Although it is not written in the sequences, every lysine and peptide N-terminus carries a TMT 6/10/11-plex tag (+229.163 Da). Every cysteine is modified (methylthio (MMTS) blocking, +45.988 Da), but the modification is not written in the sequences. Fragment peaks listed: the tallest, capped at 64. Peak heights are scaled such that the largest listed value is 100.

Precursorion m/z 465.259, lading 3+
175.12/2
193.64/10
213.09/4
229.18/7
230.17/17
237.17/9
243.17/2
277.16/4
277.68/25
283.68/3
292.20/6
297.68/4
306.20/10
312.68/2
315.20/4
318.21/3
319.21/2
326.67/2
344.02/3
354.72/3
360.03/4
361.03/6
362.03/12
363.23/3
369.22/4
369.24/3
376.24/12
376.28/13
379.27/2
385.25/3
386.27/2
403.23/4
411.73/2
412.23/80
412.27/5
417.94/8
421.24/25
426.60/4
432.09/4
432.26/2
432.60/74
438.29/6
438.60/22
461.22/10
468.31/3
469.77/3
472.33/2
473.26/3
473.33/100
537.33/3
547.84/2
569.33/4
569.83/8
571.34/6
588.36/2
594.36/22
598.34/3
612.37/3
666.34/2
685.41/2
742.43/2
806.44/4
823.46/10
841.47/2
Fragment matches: y1 +K at 376.28; y2 +P at 473.33; y2++ at 237.17; y3 +D at 588.36; y4 +P at 685.41; y5 +G at 742.43; b1 +R at 386.27; b1++ at 193.64; b2++ +V at 243.17; b3++ +S(ph) at 326.67; b6++ +GPD at 461.22; b2-NH3 at 468.31; b3-H3PO4++ at 277.68; b4-H3PO4++ at 306.20; b5-H3PO4++ at 354.72; b6-H3PO4 at 823.46; b6-H3PO4++ at 412.23; parent-H3PO4+++ at 432.60; int(PD) at 213.09; cleaved tag at 230.17
Putative IDs:
- RVS(ph)GPDPK: very strong
Mods: phosphorylation on S3 | Elemental formula: C52[13C]8H103N14[15N]2O19P | Theoretical neutral mass: 1392.7532 Da | Intensity explained: 62% | Backbone bonds with an ion: 7 of 7 | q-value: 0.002 | Order taken from the database: none

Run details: The specimen is from Mus musculus. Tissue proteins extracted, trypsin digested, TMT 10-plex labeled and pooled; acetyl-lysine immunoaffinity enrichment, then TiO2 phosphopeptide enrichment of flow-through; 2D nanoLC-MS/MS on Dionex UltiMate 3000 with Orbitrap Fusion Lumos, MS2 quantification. Sample conditions: strain: C57BL/6J; material: quadriceps muscle; extract: TiO2 phosphopeptide enrichment (acetyl-lysine flow-through); sex: male; mixed groups: young, aged, aged + Corylin, pooled reference. The proteins had been digested by trypsin. Spectra from Orbitrap Fusion Lumos.